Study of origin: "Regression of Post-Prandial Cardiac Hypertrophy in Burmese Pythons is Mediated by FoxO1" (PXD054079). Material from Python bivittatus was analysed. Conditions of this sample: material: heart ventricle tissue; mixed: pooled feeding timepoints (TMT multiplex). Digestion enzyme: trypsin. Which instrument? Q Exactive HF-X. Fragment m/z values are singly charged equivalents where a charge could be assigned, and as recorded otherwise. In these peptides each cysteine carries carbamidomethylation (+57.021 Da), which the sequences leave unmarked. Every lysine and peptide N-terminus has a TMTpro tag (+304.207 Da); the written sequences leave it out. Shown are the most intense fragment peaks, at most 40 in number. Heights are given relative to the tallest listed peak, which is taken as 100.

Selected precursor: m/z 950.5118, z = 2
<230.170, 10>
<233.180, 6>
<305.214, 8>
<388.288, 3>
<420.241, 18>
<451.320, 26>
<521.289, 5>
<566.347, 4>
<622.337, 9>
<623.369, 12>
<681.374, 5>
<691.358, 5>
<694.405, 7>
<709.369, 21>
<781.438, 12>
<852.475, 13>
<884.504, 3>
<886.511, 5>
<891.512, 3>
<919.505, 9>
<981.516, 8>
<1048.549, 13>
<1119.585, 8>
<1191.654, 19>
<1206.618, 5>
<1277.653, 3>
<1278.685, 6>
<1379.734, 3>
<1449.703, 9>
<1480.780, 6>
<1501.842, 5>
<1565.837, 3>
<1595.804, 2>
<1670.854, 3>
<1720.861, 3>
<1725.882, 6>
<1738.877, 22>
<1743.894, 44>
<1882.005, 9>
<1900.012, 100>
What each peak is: y_1 +K = 451.320, y_2 +D = 566.347, y_3 +G = 623.369, y_4 +A = 694.405, y_5 +S = 781.438, y_6 +A = 852.475, y_7 +E = 981.516, y_9 +PI = 1191.654, y_10 +S = 1278.685, y_11 +T = 1379.734, y_12 +T = 1480.780, b_1 +D = 420.241, b_2 +T = 521.289, b_3 +T = 622.337, b_4 +S = 709.369, b_6 +PI = 919.505, b_7 +E = 1048.549, b_8 +A = 1119.585, b_9 +S = 1206.618, b_10 +A = 1277.653, b_12 +GD = 1449.703, b_4-H2O = 691.358, a_4 = 681.374, a_6 = 891.512, parent = 1900.012, cleaved tag = 305.214
Assignment: DTTSPIEASAGDK, probability 0.99
Modifications: only the fixed ones
Elemental formula: C68[13C]14H136N16[15N]4O30
Monoisotopic mass: 1899.0082 Da
Error: +0.4 ppm
Matched intensity: 73%
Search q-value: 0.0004
Protein match: Phosphofurin acidic cluster sorting protein 1 isoform X1 (PACS1, A0A9F5IY60)
Position in protein: 298-310
Measured neutral mass: 1899.009 Da